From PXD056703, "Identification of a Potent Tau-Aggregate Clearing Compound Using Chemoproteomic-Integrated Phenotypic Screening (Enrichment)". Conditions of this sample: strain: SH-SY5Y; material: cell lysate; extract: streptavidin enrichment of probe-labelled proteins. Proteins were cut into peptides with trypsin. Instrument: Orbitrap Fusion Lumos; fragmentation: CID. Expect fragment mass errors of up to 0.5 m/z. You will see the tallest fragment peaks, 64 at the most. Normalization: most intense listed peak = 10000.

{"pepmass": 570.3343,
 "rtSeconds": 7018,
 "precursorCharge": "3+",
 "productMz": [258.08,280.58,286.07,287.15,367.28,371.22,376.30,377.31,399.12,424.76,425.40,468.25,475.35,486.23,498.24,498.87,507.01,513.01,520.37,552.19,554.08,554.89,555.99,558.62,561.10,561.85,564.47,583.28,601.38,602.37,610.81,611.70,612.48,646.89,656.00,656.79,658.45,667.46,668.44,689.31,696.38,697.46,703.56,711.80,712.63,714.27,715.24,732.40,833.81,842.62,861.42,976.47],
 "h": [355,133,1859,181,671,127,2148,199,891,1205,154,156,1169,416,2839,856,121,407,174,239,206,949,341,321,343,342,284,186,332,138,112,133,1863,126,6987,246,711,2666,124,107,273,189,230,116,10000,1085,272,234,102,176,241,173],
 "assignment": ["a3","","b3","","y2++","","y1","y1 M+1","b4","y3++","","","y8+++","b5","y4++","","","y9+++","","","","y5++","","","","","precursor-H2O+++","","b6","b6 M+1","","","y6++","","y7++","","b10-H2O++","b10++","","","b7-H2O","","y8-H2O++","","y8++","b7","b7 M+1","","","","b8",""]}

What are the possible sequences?
DGIISDIFDK[TMT6plex]K[TMT6plex]
Match confidence: 99%

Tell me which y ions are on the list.
y1, y2, y3, y4, y5, y6, y7, y8 and y9.